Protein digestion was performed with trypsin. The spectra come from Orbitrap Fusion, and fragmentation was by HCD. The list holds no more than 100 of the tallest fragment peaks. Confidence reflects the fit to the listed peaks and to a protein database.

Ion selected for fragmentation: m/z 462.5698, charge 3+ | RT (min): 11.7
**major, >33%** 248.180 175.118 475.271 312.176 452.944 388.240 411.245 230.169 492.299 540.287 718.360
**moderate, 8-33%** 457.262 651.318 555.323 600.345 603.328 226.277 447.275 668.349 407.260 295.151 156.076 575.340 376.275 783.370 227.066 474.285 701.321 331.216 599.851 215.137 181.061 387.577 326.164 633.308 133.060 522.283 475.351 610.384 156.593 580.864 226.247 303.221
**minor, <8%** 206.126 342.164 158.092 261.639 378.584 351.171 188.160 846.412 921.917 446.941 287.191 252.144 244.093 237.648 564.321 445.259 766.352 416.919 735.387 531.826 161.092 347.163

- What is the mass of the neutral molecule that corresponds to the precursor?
  Computed: 1384.688 Da. Method: (m/z − 1.00728) × 3.

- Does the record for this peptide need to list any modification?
  Yes, the peptide is modified: a TMT 6/10/11-plex tag on the N-terminus.

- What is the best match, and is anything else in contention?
  [+229.1629]-TGSQDQEVHR (confident, 99%)

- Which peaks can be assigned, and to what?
  156.59: y2++
158.09: y1-NH3
175.12: y1
206.13: y3++
230.17: tag ion
244.09: int QD
261.64: y4-H2O++
295.15: y2-NH3
303.22: a1
312.18: y2
326.16: y5-NH3++
331.22: b1
388.24: b2
411.25: y3
447.28: a3
457.26: b3-H2O
475.27: b3
522.28: y4-H2O
540.29: y4
603.33: b4
651.32: y5-NH3
668.35: y5
701.32: b5-NH3
718.36: b5
766.35: y6-NH3
783.37: y6
846.41: b6

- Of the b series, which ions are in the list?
  b1, b2, b3, b4, b5 and b6.

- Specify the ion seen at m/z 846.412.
  m/z: 846.412 | Ion: b6 | Description: the first 6 residues (TGSQDQ), charge 1+